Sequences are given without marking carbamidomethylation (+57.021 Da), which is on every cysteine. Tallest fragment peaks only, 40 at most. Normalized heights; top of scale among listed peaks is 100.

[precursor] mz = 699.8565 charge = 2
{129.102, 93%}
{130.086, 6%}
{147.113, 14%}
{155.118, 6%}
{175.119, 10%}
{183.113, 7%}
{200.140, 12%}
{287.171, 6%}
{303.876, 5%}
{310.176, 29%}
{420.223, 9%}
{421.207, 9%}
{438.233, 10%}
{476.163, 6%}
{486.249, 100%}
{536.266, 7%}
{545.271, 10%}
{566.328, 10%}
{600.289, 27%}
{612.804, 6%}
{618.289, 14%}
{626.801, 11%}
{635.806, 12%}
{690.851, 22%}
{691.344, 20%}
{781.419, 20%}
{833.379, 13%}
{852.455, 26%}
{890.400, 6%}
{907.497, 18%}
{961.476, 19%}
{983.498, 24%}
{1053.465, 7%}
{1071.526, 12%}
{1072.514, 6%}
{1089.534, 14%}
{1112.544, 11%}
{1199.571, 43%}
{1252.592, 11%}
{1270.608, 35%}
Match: KASEMASQKQYK
Confidence: 99%
Alternative assignments: none found
Theoretical neutral mass: 1397.6973 Da | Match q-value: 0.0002 | Protein: Nebulette (NEBL, O76041) | Residues: 513-524 | Taxon: Homo sapiens | Order not fixed by the main ion series: S7-Q8
Fragment assignments: y1-H2O (129.102), y10 (1199.571), y11 (1270.608), y2 (310.176), y10²⁺ (600.289), y7 (852.455), y8 (983.498), parent-H2O²⁺ (690.851), y6 (781.419), parent-NH3²⁺ (691.344), b9 (961.476), y1 (147.113), b6 (618.289), b10 (1089.534), b8 (833.379), y11²⁺ (635.806), b2 (200.140), b10-H2O (1071.526), y9 (1112.544), b11²⁺ (626.801), b11 (1252.592), y3 (438.233), b10²⁺ (545.271), y4 (566.328), y3-NH3 (421.207), y3-H2O (420.223), b10-H2O²⁺ (536.266), b2-NH3 (183.113), y1-NH3 (130.086), b3 (287.171), b10-NH3 (1072.514)

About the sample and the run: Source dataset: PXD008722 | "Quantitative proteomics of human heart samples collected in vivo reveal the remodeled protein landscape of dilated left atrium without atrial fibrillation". In terms of species, the sample is from Homo sapiens. Proteolysis: trypsin. Recorded with HCD fragmentation (instrument: Q Exactive).